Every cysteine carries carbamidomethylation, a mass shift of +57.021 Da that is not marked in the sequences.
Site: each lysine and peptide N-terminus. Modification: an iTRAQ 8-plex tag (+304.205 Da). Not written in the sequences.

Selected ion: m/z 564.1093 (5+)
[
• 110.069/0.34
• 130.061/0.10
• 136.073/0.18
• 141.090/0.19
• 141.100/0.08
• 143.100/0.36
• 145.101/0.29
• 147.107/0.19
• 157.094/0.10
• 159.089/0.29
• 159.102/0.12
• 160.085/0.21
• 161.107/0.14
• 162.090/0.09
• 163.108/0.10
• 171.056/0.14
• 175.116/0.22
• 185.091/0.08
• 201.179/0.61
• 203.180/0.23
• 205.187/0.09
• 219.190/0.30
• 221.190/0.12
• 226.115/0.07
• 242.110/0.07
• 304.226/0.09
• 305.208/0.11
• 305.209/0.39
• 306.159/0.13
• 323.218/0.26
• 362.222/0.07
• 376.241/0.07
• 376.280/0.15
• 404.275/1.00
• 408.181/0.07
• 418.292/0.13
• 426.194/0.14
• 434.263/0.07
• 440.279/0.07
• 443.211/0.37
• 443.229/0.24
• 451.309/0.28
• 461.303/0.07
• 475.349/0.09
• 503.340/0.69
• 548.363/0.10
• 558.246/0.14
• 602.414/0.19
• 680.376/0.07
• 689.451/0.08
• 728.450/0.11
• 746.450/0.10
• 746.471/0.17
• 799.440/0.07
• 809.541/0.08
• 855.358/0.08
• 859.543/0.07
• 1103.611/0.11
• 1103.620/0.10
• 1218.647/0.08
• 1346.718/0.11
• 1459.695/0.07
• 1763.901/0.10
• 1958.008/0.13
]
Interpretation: VVVSGLPPSGSWQDLKDHMR (confident, 99%)
PTMs: only the fixed ones
Elemental formula: C111[13C]14H202N34[15N]2O35S
Monoisotopic mass: 2815.5264 Da
Explained intensity: 46%
Labelled peaks: imm H = 110.069, imm W = 159.089, y1+ = 175.116, internal PSG = 242.110, intact tag = 305.209, y2+ = 306.159, a1+ = 376.280, b1+ = 404.275, y3-NH3+ = 426.194, y3+ = 443.211, a2+ = 475.349, b2+ = 503.340, y4+ = 558.246, b3+ = 602.414, b4+ = 689.451, b5-H2O+ = 728.450, b5+ = 746.471, b6+ = 859.543, y6+ = 1103.620, y7+ = 1218.647, y8+ = 1346.718, y12+ = 1763.901, y14+ = 1958.008

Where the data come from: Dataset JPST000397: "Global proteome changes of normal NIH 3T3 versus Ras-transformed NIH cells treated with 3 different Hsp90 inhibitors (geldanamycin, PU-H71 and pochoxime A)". The specimen is from Mus musculus. Digest: trypsin. MS instrument: TripleTOF 5600.